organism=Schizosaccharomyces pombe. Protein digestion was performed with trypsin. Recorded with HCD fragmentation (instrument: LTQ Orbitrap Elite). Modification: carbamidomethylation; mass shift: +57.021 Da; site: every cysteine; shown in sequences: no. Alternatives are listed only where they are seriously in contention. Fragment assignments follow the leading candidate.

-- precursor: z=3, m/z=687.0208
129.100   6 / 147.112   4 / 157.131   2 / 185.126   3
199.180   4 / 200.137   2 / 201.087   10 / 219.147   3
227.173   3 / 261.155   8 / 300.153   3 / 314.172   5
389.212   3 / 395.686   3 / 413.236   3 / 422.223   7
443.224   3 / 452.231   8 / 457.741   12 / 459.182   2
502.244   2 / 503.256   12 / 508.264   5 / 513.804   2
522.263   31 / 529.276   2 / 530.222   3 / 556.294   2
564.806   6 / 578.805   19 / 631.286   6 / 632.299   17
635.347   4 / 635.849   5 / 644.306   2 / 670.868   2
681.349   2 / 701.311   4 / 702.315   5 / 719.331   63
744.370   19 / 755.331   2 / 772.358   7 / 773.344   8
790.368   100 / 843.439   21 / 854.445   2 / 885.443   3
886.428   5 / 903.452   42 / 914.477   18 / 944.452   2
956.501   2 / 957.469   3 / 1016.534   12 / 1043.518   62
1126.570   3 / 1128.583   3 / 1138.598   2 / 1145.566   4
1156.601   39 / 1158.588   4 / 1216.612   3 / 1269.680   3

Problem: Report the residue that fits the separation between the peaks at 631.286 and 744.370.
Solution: The gap equals 113.084 and corresponds to leucine or isoleucine (L/I), which has a residue mass of 113.084.

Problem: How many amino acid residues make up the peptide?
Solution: Length: 19 residues.

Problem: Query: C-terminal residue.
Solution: Lysine (K).

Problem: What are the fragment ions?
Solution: 147.112 = y1, 185.126 = int(IA), 199.180 = int(LI-CO), 200.137 = b2, 201.087 = int(AE), 227.173 = int(LI), 261.155 = y2, 300.153 = int(VAE), 314.172 = int(AEI), 389.212 = y3, 395.686 = y7++, 413.236 = int(AEIV), 422.223 = b8++, 443.224 = y8-H2O++, 452.231 = y8++, 457.741 = b9++, 459.182 = int(SENQ), 502.244 = b5, 503.256 = y4, 522.263 = b10++, 578.805 = b11++, 631.286 = b6, 632.299 = y5, 635.347 = b12++, 635.849 = b12++ M+1, 670.868 = b13++, 681.349 = p-NH3+++, 719.331 = y6, 744.370 = b7, 772.358 = y7-H2O, 773.344 = y7-NH3, 790.368 = y7, 843.439 = b8, 885.443 = y8-H2O, 886.428 = y8-NH3, 903.452 = y8, 914.477 = b9, 1016.534 = y9, 1043.518 = b10, 1138.598 = b11-H2O, 1156.601 = b11, 1216.612 = y11, 1269.680 = b12

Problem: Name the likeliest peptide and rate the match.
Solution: AKACAEIVAELIASENQNK
P(correct): 0.99